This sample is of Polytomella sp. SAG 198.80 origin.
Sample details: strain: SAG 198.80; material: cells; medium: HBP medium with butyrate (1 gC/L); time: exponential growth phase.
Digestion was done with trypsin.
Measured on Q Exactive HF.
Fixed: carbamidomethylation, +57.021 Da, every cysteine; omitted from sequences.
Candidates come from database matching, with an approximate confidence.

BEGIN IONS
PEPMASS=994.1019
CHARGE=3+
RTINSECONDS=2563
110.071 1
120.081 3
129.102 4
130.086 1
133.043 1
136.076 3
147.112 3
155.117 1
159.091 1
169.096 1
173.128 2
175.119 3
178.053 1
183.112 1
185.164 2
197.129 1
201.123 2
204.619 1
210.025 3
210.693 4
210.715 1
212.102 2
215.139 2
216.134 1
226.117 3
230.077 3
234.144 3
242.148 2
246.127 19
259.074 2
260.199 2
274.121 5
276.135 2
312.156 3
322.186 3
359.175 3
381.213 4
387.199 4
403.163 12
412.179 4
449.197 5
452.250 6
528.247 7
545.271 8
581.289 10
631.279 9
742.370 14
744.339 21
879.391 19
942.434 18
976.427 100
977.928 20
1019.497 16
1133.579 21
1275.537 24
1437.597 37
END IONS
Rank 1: CLEM[Oxidation]FSEIADNKDDYNKFYEAFSK [90%]
Modifications: oxidation on M4
Formula: C132H190N30O45S2
Calculated monoisotopic mass: 2979.2943 Da
Backbone bonds with an ion: 9 of 23
From protein: Histidine kinase/HSP90-like ATPase domain-containing protein (PPAR00522_LOCUS4329, A0A7S0YC02)
Precursor neutral mass: 2979.284 Da
Labelled peaks: imm F (120.081); y1-H2O (129.102); y1-NH3 (130.086); a1 (133.043); imm Y (136.076); y1 (147.112); y2-H2O (216.134); y2 (234.144); a2 (246.127); b2 (274.121); y3 (381.213); b3 (403.163); y4 (452.250); y5 (581.289); y15 2+ (942.434); y16 2+ (977.928); b12-NH3 (1437.597)